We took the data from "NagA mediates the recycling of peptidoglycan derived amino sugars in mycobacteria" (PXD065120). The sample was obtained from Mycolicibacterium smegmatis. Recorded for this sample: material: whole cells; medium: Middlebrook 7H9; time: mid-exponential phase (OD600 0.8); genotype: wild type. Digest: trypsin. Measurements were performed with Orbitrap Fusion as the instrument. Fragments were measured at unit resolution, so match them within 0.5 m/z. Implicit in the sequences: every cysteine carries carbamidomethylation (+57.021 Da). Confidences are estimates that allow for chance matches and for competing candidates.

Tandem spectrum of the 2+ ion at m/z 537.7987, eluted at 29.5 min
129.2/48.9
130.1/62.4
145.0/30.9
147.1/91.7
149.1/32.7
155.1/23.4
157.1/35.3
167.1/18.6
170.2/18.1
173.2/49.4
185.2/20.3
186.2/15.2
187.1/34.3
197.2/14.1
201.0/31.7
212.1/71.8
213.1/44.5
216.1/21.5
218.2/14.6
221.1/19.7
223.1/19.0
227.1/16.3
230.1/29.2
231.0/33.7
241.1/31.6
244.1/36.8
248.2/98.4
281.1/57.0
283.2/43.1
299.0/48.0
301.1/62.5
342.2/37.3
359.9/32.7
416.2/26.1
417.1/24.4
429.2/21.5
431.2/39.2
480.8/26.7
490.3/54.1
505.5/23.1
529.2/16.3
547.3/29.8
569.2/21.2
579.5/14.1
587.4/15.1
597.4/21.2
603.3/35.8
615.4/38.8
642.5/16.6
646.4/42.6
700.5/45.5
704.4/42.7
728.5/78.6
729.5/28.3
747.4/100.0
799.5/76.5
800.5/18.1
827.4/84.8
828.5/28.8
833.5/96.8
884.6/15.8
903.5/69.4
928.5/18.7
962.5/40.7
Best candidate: RANSVSLVTQ - high
Modifications: none
Elemental formula: C44H79N15O16
Explained intensity: 28%
Bonds covered: 7 of 9
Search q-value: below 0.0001
Taxon: Mycolicibacterium smegmatis
Measured neutral mass: 1073.583 Da
Order taken from the database: R1-N3
Peak annotations: 248.2: y2; 147.1: y1; 827.4: b8; 728.5: b7; 129.2: a1; 646.4: y6; 615.4: b6; 342.2: b3; 547.3: y5; 230.1: y2-H2O; 828.5: b8 13C; 729.5: b7 13C; 429.2: b4; 928.5: b9; 587.4: a6